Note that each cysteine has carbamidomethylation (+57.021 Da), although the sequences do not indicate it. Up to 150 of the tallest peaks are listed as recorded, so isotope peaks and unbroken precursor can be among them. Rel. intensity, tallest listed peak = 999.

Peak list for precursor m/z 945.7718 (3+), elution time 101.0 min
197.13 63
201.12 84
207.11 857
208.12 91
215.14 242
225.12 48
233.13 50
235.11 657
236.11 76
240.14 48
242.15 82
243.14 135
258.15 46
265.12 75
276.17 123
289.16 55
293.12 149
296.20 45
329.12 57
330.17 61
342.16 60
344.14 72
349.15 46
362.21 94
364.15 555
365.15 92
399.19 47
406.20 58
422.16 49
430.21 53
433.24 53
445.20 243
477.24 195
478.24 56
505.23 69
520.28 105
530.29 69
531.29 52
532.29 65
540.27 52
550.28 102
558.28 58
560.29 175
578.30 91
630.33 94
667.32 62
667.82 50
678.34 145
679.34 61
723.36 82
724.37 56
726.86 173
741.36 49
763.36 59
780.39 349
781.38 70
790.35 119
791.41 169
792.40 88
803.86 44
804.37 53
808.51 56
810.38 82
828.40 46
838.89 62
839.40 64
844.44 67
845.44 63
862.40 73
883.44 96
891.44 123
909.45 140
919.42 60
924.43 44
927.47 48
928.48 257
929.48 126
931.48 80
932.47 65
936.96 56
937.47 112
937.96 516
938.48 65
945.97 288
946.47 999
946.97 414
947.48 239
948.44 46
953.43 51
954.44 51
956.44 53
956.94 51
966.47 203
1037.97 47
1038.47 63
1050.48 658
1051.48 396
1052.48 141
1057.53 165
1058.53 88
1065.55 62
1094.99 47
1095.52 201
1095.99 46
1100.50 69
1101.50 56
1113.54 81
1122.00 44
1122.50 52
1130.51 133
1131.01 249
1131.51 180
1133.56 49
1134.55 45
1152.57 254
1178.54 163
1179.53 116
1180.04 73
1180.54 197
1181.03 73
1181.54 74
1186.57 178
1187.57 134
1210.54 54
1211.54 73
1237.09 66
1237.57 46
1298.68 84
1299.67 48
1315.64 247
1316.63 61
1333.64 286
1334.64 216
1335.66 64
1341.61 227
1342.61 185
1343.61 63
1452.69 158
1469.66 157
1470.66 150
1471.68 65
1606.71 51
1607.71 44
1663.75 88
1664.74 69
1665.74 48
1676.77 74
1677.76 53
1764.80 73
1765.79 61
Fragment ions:
207.11 → a2
208.12 → a2 13C
235.11 → b2
236.11 → b2 13C
276.17 → y2
349.15 → int ANY
364.15 → b3
365.15 → b3 13C
406.20 → int YEL
430.21 → y4
477.24 → b4
478.24 → b4 13C
630.33 → y6
790.35 → y7
803.86 → y13++
804.37 → y13++ 13C
953.43 → y8
954.44 → y8 13C
956.44 → y16++
956.94 → y16++ 13C
1037.97 → y17++
1038.47 → y17++ 13C
1050.48 → y9
1051.48 → y9 13C
1052.48 → y9 13C2
1094.99 → y18++
1122.00 → y19-NH3++
1122.50 → y19-NH3++ 13C
1130.51 → y19++
1131.01 → y19++ 13C
1131.51 → y19++ 13C2
1178.54 → y10
1179.53 → y10 13C
1341.61 → y11
1342.61 → y11 13C
1343.61 → y11 13C2
1469.66 → y12
1470.66 → y12 13C
1606.71 → y13
1607.71 → y13 13C
1663.75 → y14
1664.74 → y14 13C
1665.74 → y14 13C2
1764.80 → y15
1765.79 → y15 13C
Top candidate: AYELVANYFTGHQYQPYCSID[Dehydrated]GTR (0.60); alternatively AYELVANYFTGHQYQPYCSIDGT[Dehydrated]R (0.20)
Same sequence; the site is what is uncertain.
Neutral mass: 2834.294 Da

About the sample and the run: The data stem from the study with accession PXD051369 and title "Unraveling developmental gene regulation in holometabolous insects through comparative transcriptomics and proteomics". Sample from Bombyx mori. Recorded for this sample: material: whole animal; time: egg, freshly laid (white); stage: egg. Proteins were digested with trypsin. Instrument: Orbitrap Exploris 480 (fragmentation by HCD).